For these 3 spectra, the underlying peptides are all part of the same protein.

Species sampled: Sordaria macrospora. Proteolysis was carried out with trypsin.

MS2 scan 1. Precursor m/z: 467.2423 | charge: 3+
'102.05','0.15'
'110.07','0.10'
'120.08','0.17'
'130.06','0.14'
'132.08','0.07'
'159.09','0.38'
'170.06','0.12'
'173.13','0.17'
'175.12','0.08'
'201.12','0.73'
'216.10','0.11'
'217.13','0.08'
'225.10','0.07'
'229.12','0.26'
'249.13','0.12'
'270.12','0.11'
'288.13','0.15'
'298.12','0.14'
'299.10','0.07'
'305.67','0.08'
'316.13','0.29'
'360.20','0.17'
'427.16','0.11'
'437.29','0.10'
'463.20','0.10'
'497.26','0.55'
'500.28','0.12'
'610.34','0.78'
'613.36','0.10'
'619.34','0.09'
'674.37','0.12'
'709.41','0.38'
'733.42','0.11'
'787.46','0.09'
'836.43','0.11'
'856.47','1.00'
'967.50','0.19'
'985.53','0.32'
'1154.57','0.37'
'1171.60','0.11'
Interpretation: VEWEFVLHNAR, probability 99%
Ions assigned: 175.12 y(1), 360.20 y(3), 497.26 y(4), 249.13 y(4)++, 610.34 y(5), 305.67 y(5)++, 709.41 y(6), 856.47 y(7), 985.53 y(8), 1171.60 y(9), 229.12 b(2), 1154.57 b(9), 967.50 y(8)-H2O, 201.12 a(2), 288.13 EW-CO internal, 298.12 EW-H2O internal, 316.13 EW internal, 463.20 WEF internal, 102.05 imm E, 110.07 imm H, 120.08 imm F, 159.09 imm W
Probably co-isolated: KTAQALIDEVLAK (3+, m/z 467.28): 500.28 b(5), 613.36 b(6), 674.37 y(6), 787.46 y(7)

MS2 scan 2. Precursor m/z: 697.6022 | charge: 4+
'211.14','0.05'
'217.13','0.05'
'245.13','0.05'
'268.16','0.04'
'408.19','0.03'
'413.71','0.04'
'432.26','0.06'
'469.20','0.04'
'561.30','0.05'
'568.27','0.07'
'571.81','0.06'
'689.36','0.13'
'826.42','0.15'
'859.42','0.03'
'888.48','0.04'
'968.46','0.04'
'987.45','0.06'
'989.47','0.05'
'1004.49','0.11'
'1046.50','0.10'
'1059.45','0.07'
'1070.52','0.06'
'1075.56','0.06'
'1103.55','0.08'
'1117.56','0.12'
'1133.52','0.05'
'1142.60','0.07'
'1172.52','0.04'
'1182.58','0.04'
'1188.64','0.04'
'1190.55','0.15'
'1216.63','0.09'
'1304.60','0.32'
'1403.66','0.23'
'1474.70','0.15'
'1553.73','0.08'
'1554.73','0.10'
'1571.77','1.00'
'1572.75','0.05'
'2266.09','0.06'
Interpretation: LPFYKPQENVPAVNGSGYHQEGTVR, probability 99%
Ions assigned: 432.26 y(4), 561.30 y(5), 689.36 y(6), 826.42 y(7), 413.71 y(7)++, 989.47 y(8), 1046.50 y(9), 1133.52 y(10), 1190.55 y(11), 1304.60 y(12), 1403.66 y(13), 1474.70 y(14), 1571.77 y(15), 211.14 b(2), 1117.56 b(9), 1216.63 b(10), 1172.52 y(11)-H2O, 1553.73 y(15)-H2O, 1554.73 y(15)-NH3, 1188.64 a(10), 217.13 PF-CO internal, 245.13 PF internal, 268.16 VPA internal, 408.19 PFY internal, 469.20 PQEN internal, 568.27 PQENV internal

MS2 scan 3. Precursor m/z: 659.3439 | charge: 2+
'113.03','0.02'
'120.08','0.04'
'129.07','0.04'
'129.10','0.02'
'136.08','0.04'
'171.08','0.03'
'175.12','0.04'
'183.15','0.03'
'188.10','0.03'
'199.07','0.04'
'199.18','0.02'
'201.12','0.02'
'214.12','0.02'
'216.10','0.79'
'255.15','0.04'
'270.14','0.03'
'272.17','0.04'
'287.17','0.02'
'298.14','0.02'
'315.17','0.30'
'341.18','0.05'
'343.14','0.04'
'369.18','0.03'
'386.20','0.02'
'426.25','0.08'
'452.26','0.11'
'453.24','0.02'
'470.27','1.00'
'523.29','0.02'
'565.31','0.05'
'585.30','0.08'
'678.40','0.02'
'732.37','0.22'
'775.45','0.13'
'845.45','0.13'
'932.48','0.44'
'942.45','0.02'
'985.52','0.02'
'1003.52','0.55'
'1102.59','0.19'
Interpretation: TNVASLFDPTPR, probability 99%
Ions assigned: 175.12 y(1), 272.17 y(2), 470.27 y(4), 585.30 y(5), 732.37 y(6), 845.45 y(7), 932.48 y(8), 1003.52 y(9), 1102.59 y(10), 216.10 b(2), 315.17 b(3), 386.20 b(4), 255.15 y(2)-NH3, 452.26 y(4)-H2O, 985.52 y(9)-H2O, 199.07 b(2)-NH3, 298.14 b(3)-NH3, 369.18 b(4)-NH3, 188.10 a(2), 287.17 a(3), 201.12 SL internal, 214.12 NV internal, 120.08 imm F

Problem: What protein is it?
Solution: RAVE complex protein Rav1 C-terminal domain-containing protein (SMACR_02385, A0A8S8ZR01).

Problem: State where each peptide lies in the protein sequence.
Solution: TNVASLFDPTPR (390-401), LPFYKPQENVPAVNGSGYHQEGTVR (544-568), VEWEFVLHNAR (1230-1240).

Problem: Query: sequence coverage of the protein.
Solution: covered=48; length=1350 residues; coverage=4%